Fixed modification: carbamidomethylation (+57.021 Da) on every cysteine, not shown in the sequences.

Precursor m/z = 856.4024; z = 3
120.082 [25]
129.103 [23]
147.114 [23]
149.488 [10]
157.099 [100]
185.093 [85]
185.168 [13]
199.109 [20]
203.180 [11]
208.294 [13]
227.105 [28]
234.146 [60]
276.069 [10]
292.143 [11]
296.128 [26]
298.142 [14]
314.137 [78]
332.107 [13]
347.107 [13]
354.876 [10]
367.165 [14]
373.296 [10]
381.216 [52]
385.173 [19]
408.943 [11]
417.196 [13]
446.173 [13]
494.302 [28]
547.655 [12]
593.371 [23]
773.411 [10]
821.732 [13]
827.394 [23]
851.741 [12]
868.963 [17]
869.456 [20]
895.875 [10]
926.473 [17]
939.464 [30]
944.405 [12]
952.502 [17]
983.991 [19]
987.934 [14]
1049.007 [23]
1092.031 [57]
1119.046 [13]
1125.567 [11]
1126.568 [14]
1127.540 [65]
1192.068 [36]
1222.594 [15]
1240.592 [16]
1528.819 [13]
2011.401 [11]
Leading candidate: SPEASEDDLNRLDSVACDVLFSK (0.99)
PTMs: only the fixed ones
Chemical formula: C107H171N29O42S
Theoretical neutral mass: 2566.1857 Da
Explained intensity: 80%
Backbone bonds with an ion: 16 of 22
Precursor neutral mass: 2566.185 Da
Stretches of unproven order: S5-E6, N10-L12, S14-V15, A16-D18
Peak annotations: y1 +K = 147.114, y2 +S = 234.146, y3 +F = 381.216, y4 +L = 494.302, y5 +V = 593.371, y8 +ACD = 939.464, y10 +SV = 1125.567, y11 +D = 1240.592, y15 2+ = 868.963, y16 2+ +D = 926.473, y17 2+ +D = 983.991, y19 2+ +SE = 1092.031, y20 2+ +A = 1127.540, y21 2+ +E = 1192.068, y22 3+ +P = 827.394, b2 +SP = 185.093, b3 +E = 314.137, b4 +A = 385.173, b9 = 944.405, b18 2+ = 987.934, y1-H2O = 129.103, y11-H2O = 1222.594, y20-NH3 2+ = 1119.046, b3-H2O = 296.128, b4-H2O = 367.165, a2 = 157.099, int(PE-CO) = 199.109, int(PE) = 227.105, int(CD) = 276.069, int(PEA) = 298.142, int(ACD) = 347.107, int(VACD) = 446.173, imm(F) = 120.082, y10 M+1 = 1126.568

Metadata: Protease for the digest: trypsin. Spectra from Orbitrap Exploris 480, fragmentation method HCD.